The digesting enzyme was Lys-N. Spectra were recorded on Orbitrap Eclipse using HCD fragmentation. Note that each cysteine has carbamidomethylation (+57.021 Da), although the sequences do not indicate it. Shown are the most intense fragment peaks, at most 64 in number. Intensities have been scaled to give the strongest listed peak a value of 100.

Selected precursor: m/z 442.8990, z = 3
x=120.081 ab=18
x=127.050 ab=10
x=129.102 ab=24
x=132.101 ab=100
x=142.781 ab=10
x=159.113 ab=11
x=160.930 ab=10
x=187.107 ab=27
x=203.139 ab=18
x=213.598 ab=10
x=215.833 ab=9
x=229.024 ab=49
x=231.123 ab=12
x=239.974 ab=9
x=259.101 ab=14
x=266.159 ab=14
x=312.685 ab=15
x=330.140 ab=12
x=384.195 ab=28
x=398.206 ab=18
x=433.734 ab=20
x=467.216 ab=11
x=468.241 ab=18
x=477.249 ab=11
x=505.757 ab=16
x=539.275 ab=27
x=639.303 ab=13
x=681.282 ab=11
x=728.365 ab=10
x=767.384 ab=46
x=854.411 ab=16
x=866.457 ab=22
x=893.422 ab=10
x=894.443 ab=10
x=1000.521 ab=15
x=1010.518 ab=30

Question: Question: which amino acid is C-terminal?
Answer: Leucine or isoleucine (L/I)

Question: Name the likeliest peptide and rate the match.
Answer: KHCILDVSGNAI (0.99)

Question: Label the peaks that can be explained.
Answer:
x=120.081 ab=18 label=n/a
x=127.050 ab=10 label=n/a
x=129.102 ab=24 label=n/a
x=132.101 ab=100 label=y1
x=142.781 ab=10 label=n/a
x=159.113 ab=11 label=int(VS-CO)
x=160.930 ab=10 label=n/a
x=187.107 ab=27 label=int(VS)
x=203.139 ab=18 label=y2
x=213.598 ab=10 label=b3²⁺
x=215.833 ab=9 label=n/a
x=229.024 ab=49 label=n/a
x=231.123 ab=12 label=n/a
x=239.974 ab=9 label=n/a
x=259.101 ab=14 label=int(SGN)
x=266.159 ab=14 label=b2
x=312.685 ab=15 label=n/a
x=330.140 ab=12 label=int(SGNA)
x=384.195 ab=28 label=b6²⁺
x=398.206 ab=18 label=n/a
x=433.734 ab=20 label=b7²⁺
x=467.216 ab=11 label=n/a
x=468.241 ab=18 label=b8-H2O²⁺
x=477.249 ab=11 label=b8²⁺
x=505.757 ab=16 label=b9²⁺
x=539.275 ab=27 label=b4
x=639.303 ab=13 label=n/a
x=681.282 ab=11 label=n/a
x=728.365 ab=10 label=n/a
x=767.384 ab=46 label=b6
x=854.411 ab=16 label=n/a
x=866.457 ab=22 label=b7
x=893.422 ab=10 label=n/a
x=894.443 ab=10 label=n/a
x=1000.521 ab=15 label=n/a
x=1010.518 ab=30 label=b9

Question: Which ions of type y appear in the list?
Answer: y1 and y2.

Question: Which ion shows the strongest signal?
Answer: You are looking at y1 at m/z 132.101, which corresponds to the last residue (I), charge 1+.